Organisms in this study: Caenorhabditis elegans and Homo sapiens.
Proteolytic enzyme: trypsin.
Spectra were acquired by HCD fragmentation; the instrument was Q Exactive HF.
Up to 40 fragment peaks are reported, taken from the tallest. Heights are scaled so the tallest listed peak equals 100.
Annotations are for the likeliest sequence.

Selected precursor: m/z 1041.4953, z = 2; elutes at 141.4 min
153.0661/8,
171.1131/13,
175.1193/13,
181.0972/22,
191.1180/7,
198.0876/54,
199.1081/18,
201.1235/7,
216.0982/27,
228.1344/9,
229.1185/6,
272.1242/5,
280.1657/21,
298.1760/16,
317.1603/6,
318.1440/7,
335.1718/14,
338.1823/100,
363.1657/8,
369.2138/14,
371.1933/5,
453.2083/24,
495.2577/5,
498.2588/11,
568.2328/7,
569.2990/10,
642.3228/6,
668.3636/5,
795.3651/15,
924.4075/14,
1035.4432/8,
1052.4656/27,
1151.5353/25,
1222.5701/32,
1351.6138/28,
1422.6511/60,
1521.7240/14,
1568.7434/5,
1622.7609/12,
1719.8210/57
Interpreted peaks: 175.1193 (y1 +R) | 338.1823 (y2 +Y) | 453.2083 (y3 +D) | 568.2328 (y4 +D) | 795.3651 (y6 +NL) | 924.4075 (y7 +E) | 1052.4656 (y8 +Q) | 1151.5353 (y9 +V) | 1222.5701 (y10 +A) | 1351.6138 (y11 +E) | 1422.6511 (y12 +A) | 1521.7240 (y13 +V) | 1622.7609 (y14 +T) | 1719.8210 (y15 +P) | 216.0982 (b3 +GSA) | 363.1657 (b4 +F) | 1035.4432 (y8-NH3) | 198.0876 (b3-H2O) | 642.3228 (b7-H2O) | 335.1718 (a4) | 171.1131 (VA internal) | 181.0972 (PT-H2O internal) | 199.1081 (PT internal) | 201.1235 (TV internal) | 228.1344 (VQ internal) | 229.1185 (LD internal) | 272.1242 (AEA internal) | 280.1657 (PTV-H2O internal) | 298.1760 (PTV internal) | 369.2138 (PTVA internal) | 371.1933 (VAEA internal) | 498.2588 (PTVAE internal)
Proposed sequence: GSAFPTVAEAVQENLDDYR
Confidence in the match: 0.99
Monoisotopic mass: 2080.9702 Da | Bonds covered: 15 of 18 | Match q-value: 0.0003 | From protein: Sec1 family domain-containing protein 1 (sly-1, Q20364) | Location: 315-333 | Protein's organism: Caenorhabditis elegans | Residues whose order the peaks leave open: G1-A3, N14-L15